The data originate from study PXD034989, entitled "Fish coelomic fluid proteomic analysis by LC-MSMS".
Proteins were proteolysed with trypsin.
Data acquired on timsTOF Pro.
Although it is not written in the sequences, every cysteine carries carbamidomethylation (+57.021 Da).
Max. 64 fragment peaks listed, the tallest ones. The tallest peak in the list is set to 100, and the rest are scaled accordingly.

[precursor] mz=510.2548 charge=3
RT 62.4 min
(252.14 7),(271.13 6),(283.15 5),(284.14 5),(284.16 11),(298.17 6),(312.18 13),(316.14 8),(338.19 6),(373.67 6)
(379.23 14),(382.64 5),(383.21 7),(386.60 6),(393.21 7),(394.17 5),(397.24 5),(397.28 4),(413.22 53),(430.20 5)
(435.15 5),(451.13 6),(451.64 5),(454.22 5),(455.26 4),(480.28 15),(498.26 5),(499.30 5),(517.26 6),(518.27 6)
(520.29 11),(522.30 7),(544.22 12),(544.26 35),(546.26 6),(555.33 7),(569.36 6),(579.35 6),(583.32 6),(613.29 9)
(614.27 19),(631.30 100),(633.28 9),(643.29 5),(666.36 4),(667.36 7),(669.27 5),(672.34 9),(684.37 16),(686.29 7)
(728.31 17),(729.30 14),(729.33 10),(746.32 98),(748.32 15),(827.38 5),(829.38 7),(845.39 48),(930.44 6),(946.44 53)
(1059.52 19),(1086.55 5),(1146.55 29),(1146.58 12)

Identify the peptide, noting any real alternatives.
WPVSLTVDSMTHR - 0.99

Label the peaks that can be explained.
284.14 [b2+], 312.18 [y2+], 373.67 [y6++], 383.21 [b3+], 397.24 [internal-PVSL], 413.22 [y3+], 435.15 [internal-DSMT], 544.26 [y4+], 555.33 [a5+], 583.32 [b5+], 613.29 [y5-H2O+], 614.27 [y5-NH3+], 631.30 [y5+], 666.36 [b6-H2O+], 684.37 [b6+], 728.31 [y6-H2O+], 729.30 [y6-NH3+], 746.32 [y6+], 827.38 [y7-H2O+], 845.39 [y7+], 946.44 [y8+], 1059.52 [y9+], 1146.55 [y10+]